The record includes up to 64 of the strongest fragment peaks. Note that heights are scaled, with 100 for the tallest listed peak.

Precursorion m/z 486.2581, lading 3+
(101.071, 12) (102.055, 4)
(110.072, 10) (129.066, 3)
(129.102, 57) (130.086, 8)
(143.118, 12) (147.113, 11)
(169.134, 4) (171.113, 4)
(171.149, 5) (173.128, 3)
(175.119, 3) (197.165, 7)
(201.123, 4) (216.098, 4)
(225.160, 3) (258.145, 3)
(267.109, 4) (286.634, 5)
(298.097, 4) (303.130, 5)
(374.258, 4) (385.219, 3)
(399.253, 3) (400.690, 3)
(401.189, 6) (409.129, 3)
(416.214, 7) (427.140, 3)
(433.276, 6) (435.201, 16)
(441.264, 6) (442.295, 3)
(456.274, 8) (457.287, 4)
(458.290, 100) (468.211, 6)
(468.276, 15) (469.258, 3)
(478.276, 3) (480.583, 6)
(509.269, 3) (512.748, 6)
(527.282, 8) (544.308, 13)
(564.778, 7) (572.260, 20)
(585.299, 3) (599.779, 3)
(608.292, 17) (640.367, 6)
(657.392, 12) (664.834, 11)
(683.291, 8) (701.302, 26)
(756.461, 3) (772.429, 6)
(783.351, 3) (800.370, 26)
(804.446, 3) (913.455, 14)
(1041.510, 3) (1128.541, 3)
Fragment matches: y(1)+ +K 147.113, y(3)+ +C[Carbamidomethyl]Q 435.201, y(4)+ +H 572.260, y(4)++ 286.634, y(5)+ +E 701.302, y(6)+ +V 800.370, y(6)++ 400.690, y(7)+ +L 913.455, y(8)+ +Q 1041.510, y(9)+ +S 1128.541, y(9)++ 564.778, y(10)++ +S 608.292, y(11)++ +L 664.834, b(5)+ 544.308, b(6)+ +L 657.392, b(7)+ +V 756.461, y(1)-H2O+ 129.102, y(1)-NH3+ 130.086, y(2)-NH3+ 258.145, y(5)-H2O+ 683.291, y(6)-NH3+ 783.351, y(8)-NH3++ 512.748, y(10)-NH3++ 599.779, b(2)-NH3+ 225.160, b(5)-NH3+ 527.282, b(6)-NH3+ 640.367, p-NH3+++ 480.583, internal LS-CO 173.128, internal LS 201.123, internal SQ 216.098, internal EH 267.109, internal HC[Carbamidomethyl] 298.097, internal SSQ 303.130, internal EHC[Carbamidomethyl]-H2O 409.129, internal LSSQ 416.214, internal EHC[Carbamidomethyl] 427.140, Imm-Q 101.071, Imm-E 102.055, Imm-H 110.072
Rank 1: KLSSQLVEHC[Carbamidomethyl]QK (high, 99%)
PTMs: carbamidomethylation on C10
Chemical formula: C61H105N19O20S
Calculated monoisotopic mass: 1455.7504 Da
Bonds covered: 10 of 11
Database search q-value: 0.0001
Organism: Homo sapiens
Order not shown by the fragments: C10-Q11

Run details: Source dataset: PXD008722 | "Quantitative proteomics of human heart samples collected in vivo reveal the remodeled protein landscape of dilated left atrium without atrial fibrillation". This sample is of Homo sapiens origin. The sample: material: right atrium biopsy; clinical group: mitral valve regurgitation; fraction: 6. Digest: trypsin. Fragmentation was carried out by HCD, with Q Exactive as the instrument.